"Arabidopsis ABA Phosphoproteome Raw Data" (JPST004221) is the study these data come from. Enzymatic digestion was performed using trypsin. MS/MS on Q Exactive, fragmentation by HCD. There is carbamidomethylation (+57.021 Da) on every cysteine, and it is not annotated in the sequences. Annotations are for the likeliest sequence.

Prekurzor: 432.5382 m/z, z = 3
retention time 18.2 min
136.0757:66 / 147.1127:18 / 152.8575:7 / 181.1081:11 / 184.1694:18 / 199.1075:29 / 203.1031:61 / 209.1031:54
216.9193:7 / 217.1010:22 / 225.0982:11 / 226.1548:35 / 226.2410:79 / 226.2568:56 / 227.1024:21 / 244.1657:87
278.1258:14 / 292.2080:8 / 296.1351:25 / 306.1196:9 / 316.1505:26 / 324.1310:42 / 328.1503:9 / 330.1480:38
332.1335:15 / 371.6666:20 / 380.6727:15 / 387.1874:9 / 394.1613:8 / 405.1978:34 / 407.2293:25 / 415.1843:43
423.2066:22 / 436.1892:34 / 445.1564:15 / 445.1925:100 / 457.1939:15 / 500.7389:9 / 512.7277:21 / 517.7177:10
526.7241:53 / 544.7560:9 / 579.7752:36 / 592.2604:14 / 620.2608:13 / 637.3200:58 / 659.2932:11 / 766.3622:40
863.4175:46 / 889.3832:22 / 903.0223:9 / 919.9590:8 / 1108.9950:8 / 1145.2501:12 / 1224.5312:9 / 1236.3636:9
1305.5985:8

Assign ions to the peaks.
445.1925 b8^2+
244.1657 y2
136.0757 imm. Y
637.3200 y5
209.1031 b2
526.7241 b9^2+
863.4175 y7
415.1843 b4-H2O
766.3622 y6
330.1480 b6^2+
579.7752 y10^2+
226.1548 y2-H2O
436.1892 b8-H2O^2+
199.1075 internal PE-CO
407.2293 y3
296.1351 b3
889.3832 b8
423.2066 y7-H2O^2+
217.1010 b4^2+
227.1024 internal PE
371.6666 b7-H2O^2+
147.1127 y1
457.1939 internal PETE
380.6727 b7^2+
278.1258 b3-H2O
620.2608 internal PETEY
659.2932 b6
225.0982 internal SH
181.1081 a2
517.7177 b9-H2O^2+
328.1503 internal PET
500.7389 y8^2+
394.1613 internal TEY

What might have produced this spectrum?
HASHPETEYPK
ID confidence: 99%
Could also be: none in contention

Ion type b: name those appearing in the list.
b2, b3, b4, b6, b7, b8 and b9.